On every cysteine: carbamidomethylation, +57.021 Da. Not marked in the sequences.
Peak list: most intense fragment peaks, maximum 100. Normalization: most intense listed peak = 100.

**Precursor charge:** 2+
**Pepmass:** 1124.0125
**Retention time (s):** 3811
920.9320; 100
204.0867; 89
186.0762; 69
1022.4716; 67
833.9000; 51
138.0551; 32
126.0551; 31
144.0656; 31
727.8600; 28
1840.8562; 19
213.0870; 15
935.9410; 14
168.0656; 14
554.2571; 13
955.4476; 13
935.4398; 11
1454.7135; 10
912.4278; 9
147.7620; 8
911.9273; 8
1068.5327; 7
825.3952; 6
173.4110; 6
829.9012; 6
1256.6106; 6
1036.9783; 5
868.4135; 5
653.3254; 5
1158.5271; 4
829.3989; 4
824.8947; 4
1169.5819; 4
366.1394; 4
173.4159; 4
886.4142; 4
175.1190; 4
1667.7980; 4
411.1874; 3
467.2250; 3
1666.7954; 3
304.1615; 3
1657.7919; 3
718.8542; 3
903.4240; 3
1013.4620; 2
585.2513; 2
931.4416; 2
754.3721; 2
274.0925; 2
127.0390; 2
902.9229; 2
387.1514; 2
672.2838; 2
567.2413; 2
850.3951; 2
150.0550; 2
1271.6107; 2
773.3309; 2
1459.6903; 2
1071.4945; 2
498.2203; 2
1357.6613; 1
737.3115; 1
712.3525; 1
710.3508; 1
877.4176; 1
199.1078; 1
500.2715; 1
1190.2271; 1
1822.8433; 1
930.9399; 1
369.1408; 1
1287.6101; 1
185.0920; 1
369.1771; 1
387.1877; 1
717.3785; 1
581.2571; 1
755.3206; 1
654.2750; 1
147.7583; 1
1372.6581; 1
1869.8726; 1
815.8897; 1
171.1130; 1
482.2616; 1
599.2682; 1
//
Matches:
1. S(hexnac)S(hexnac)PDPTSTLSNTVSYER	85%
Modifications: an N-acetylhexosamine on S1 and an N-acetylhexosamine on S2; Elemental formula: C92H147N23O42; Share of listed intensity explained: 23%; Organism: Homo sapiens
Fragment assignments:
y1: 175.12
y2: 304.16
PTST internal: 387.19
PDPT internal: 411.19
y3: 467.23
PDPTS internal: 498.22
PTSTL internal: 500.27
y4: 554.26
PDPTST internal: 599.27
y5: 653.33
y13-H2O²⁺: 718.85
y13²⁺: 727.86
y6: 754.37
y15-H2O²⁺: 824.89
y15-H2O²⁺ 13C: 825.40
y15²⁺: 833.90
y7: 868.41
y8: 955.45
y9: 1068.53
y10: 1169.58
y11: 1256.61
y12: 1357.66
y13: 1454.71
y15: 1666.80
y15 13C: 1667.80

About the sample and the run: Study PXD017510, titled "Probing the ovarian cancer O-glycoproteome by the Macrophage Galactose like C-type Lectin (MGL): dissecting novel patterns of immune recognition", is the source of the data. Sample origin: Homo sapiens. Experimental condition: strain: OVCAR-3; material: secretome (conditioned culture medium); genotype: COSMC knockout (SimpleCell); medium: RPMI 1640 with 10% fetal calf serum; health: ovarian cancer; extract: VVA lectin weak affinity chromatography Tn-glycopeptide enrichment. Proteolytic enzyme: trypsin. MS2 spectra: HCD, acquired on Orbitrap Fusion.